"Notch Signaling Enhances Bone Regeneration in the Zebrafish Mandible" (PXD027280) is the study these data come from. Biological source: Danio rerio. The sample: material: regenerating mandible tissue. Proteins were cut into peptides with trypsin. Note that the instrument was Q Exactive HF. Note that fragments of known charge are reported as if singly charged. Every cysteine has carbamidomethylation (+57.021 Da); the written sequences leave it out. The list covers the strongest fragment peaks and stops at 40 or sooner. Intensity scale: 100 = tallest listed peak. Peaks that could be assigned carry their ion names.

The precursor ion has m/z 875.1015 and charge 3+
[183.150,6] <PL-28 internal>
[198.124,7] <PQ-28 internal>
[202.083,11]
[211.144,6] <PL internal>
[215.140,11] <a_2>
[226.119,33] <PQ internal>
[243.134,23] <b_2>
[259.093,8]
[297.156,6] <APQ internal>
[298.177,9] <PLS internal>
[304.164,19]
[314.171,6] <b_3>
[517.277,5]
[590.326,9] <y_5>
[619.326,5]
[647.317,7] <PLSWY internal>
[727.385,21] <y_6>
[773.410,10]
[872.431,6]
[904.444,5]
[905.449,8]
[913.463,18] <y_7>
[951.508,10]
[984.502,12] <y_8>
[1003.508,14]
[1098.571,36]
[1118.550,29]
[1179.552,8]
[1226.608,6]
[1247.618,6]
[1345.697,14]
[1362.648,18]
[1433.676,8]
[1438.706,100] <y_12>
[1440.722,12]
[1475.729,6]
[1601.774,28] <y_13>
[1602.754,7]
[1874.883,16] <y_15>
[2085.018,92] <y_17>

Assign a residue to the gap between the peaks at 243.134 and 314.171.
Observed difference: 71.037. Matching residue: alanine (A). Residue mass: 71.037.

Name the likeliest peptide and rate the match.
  IEAPQPLSWYPDELAWHTNLSR (prob. 0.99)